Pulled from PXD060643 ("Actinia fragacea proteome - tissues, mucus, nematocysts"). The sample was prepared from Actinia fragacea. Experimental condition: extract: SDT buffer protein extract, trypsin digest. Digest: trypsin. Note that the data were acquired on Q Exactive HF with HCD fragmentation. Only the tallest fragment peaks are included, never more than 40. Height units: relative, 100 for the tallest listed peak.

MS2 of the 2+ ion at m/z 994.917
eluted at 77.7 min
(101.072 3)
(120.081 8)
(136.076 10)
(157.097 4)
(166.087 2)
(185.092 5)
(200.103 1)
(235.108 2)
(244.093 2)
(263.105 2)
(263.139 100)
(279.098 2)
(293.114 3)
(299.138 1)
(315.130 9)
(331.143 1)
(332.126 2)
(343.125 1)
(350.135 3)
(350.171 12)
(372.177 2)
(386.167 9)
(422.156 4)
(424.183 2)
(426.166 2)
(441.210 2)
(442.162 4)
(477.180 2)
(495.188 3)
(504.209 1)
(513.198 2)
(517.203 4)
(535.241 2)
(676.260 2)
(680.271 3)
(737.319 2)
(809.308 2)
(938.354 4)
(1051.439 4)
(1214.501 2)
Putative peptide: ADQAMYEELYYDFSPF - 99%
Molecular formula: C93H121N17O30S; Monoisotopic mass: 1987.8186 Da; Bond coverage: 11 of 15; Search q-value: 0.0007; From protein: DELTA-actitoxin-Afr1c (A0A515MEN7); Protein positions: 128-143; Neutral mass: 1987.819 Da; Peptide ends: one end was not made by the enzyme
Interpreted peaks: 263.139 = y2 | 350.171 = y3 | 136.076 = immonium Y | 315.130 = b3 | 386.167 = b4 | 120.081 = immonium F | 185.092 = internal SP | 442.162 = internal YYD | 938.354 = b8 | 517.203 = b5 | 157.097 = internal SP-CO | 1051.439 = b9 | 422.156 = internal YEE | 101.072 = immonium Q | 495.188 = internal AMYE | 293.114 = internal YE | 680.271 = b6 | 350.135 = internal DFS | 535.241 = internal YEEL | 513.198 = internal YDFS | 235.108 = internal FS | 166.087 = y1 | 809.308 = b7 | 244.093 = internal DQ | 372.177 = internal EEL | 1214.501 = b10 | 279.098 = internal YD | 263.105 = internal DF | 426.166 = internal YDF | 332.126 = internal DFS-H2O | 331.143 = internal QAM | 200.103 = internal QA